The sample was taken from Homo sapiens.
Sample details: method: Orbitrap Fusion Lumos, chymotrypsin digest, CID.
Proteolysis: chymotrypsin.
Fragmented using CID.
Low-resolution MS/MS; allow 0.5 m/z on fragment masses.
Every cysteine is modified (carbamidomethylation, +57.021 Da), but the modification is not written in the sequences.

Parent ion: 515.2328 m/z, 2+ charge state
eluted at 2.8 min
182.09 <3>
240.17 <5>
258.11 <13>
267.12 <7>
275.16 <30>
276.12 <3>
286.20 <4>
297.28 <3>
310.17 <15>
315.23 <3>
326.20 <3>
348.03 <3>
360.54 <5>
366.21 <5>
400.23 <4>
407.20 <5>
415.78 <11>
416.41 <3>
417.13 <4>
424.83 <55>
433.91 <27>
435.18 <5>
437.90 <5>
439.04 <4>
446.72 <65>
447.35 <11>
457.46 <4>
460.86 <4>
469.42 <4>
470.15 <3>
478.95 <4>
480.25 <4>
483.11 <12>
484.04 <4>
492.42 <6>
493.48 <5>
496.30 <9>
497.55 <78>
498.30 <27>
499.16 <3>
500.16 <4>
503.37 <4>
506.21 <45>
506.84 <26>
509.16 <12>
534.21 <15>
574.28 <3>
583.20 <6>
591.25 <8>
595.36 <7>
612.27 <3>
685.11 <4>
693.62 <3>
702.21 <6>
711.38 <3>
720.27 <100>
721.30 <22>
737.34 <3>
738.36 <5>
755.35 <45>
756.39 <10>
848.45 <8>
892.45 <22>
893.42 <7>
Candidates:
#1 HHCVGEKY [0.99]
Modifications: only the fixed ones
Elemental formula: C44H64N14O13S
Matched intensity: 60%
Backbone bonds with an ion: 7 of 7
Protein: 5'(3')-deoxyribonucleotidase, cytosolic type (NT5C, Q8TCD5)
Protein positions: 106-113
Precursor neutral mass: 1028.451 Da
Marked peaks:
720.27 → b6
446.72 → y7 2+
424.83 → b7 2+
755.35 → y6
506.21 → p-H2O 2+
275.16 → b2
892.45 → y7
721.30 → b6 iso1
310.17 → y2
534.21 → b4
258.11 → b2-NH3
756.39 → y6 iso1
496.30 → y4
591.25 → b5
848.45 → b7
595.36 → y5
893.42 → y7 iso1
702.21 → b6-H2O
435.18 → b3
738.36 → y6-NH3
407.20 → a3
417.13 → b3-H2O
182.09 → y1
737.34 → y6-H2O